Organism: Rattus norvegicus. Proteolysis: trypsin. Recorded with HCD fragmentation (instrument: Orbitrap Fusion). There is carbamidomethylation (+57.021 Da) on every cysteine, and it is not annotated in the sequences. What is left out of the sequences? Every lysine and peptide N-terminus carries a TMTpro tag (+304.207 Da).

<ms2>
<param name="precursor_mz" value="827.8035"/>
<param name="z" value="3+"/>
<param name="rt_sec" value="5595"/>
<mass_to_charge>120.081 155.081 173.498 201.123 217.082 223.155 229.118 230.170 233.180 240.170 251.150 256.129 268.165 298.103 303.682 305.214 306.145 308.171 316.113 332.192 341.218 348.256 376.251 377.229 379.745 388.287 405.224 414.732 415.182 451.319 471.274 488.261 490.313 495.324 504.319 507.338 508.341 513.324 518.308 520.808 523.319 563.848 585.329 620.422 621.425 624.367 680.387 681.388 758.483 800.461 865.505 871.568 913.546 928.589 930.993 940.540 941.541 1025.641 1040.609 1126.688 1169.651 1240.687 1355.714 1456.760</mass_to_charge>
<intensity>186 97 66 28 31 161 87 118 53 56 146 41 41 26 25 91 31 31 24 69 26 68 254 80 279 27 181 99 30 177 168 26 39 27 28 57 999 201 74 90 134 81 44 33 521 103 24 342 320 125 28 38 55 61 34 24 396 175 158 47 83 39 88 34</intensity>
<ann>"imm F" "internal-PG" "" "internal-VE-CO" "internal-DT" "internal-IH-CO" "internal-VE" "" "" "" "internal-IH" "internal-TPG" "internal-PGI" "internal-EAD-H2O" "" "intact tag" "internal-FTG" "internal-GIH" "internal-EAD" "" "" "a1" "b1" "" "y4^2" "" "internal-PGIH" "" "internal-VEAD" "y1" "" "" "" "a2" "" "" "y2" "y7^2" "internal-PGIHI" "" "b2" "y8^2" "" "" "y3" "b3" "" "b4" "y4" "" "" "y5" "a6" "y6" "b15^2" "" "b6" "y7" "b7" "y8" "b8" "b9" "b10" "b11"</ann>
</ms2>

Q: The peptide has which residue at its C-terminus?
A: K = lysine.

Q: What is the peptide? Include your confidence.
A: AFTGFIVEADTPGIHIGK
Confidence: high

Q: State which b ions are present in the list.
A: b1, b2, b3, b4, b6, b7, b8, b9, b10, b11 and b15.